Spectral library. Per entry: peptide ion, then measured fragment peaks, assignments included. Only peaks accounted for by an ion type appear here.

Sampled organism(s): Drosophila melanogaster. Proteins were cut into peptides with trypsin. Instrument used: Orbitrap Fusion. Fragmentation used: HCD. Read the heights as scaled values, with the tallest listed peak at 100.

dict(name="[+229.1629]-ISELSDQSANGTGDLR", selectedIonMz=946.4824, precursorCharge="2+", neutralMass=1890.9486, mz_array=[158.092,175.119,230.170,288.203,315.259,343.254,430.287,531.332,559.329,672.412,874.474,890.426,937.476,1001.460,1002.528,1018.490,1089.568,1220.545,1274.636,1333.633,1549.714,1604.757], intensity_array=[16,35,97,100,16,19,7,5,28,5,23,5,6,7,9,18,6,8,6,7,11,12], assignment=["y1-NH3","y1","tag ion","y2","a1","b1","b2","a3","b3","b4","b6","y9","prec-H2O^2","y10-NH3","b7","y10","b8","y12","b10","y13","y15","b14"])
Conf.: secure

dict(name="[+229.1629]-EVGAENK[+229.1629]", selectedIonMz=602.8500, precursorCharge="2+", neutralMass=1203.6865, mz_array=[230.170,331.218,359.212,376.275,430.286,458.279,473.295,490.318,515.302,586.341,594.333,619.361,687.382,715.381,730.388,747.418,829.417,846.485], intensity_array=[100,16,29,33,4,6,7,23,4,5,3,4,4,5,12,10,4,10], assignment=["tag ion","a1","b1","y1","a2","b2","y2-NH3","y2","b3","b4","prec-NH3^2","y3","a5","b5","y5-NH3","y5","b6","y6"])
Conf.: secure